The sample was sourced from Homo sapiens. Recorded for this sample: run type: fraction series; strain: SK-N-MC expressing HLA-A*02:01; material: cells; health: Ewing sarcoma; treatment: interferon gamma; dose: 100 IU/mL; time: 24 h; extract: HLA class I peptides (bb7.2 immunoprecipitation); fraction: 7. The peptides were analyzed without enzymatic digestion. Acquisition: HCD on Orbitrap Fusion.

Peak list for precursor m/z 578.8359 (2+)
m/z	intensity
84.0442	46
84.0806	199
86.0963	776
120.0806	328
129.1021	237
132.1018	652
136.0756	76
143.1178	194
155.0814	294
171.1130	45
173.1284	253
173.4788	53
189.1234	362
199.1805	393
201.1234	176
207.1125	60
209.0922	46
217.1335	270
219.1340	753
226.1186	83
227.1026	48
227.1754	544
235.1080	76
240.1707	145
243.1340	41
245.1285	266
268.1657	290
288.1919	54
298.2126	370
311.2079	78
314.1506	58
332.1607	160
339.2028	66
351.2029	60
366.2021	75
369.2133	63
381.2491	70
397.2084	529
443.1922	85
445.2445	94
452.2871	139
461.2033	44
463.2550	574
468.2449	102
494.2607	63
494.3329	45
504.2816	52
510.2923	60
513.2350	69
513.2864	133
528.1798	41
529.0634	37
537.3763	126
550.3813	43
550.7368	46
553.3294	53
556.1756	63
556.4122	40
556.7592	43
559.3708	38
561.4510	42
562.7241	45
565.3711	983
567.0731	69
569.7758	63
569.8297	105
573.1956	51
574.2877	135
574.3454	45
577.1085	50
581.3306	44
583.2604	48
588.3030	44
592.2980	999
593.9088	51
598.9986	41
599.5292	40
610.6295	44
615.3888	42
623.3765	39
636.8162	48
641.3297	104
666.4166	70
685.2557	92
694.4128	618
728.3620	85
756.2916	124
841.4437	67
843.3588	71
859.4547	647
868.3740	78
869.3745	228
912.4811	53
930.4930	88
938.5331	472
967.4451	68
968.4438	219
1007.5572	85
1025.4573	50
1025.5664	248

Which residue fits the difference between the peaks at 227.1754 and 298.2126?
They sit 71.0372 apart, and that matches alanine (A) (residue mass 71.0371).

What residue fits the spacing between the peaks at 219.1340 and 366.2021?
The gap comes to 147.0681. The residue that fits is phenylalanine (F), residue mass 147.0684.

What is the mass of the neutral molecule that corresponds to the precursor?
Subtract 1.00728 from the m/z and multiply the result by 2: 1155.657 Da.

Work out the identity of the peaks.
132.10  y1 +L
219.13  y2 +S
366.20  y3 +F
463.26  y4 +P
592.30  y5 +E
859.45  y8 +PGI
930.49  y9 +A
227.18  b2 +IL
298.21  b3 +A
452.29  b5 +PG
565.37  b6 +I
694.41  b7 +E
938.53  b9 +PF
1025.57  b10 +S
201.12  y2-H2O
445.24  y4-H2O
574.29  y5-H2O
841.44  y8-H2O
912.48  y9-H2O
1007.56  b10-H2O
199.18  a2
537.38  a6
666.42  a7
569.83  precursor-H2O^2
143.12  GI-CO internal
155.08  PG internal
171.11  GI internal
207.11  FS-CO internal
209.09  EP-H2O internal
217.13  PF-CO internal
226.12  APG internal
227.10  EP internal
235.11  FS internal
243.13  IE internal
245.13  PF internal
268.17  PGI internal
314.15  PFS-H2O internal
332.16  PFS internal
339.20  LAPG internal
397.21  PGIE internal
461.20  EPFS internal
494.26  PGIEP internal
641.33  PGIEPF internal
84.04  immonium E-H2O
86.10  immonium L/I
120.08  immonium F

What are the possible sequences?
ILAPGIEPFSL
Est. probability: 0.99
Alternatives: -

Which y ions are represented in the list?
y1, y2, y3, y4, y5, y8 and y9.

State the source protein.
Clustered mitochondria protein homolog (CLUH, O75153), residues 52 to 62.

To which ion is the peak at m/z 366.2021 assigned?
The peak at m/z 366.2021 belongs to y3, i.e. the last 3 residues (FSL), charge 1+.

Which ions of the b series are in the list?
b2, b3, b5, b6, b7, b9 and b10.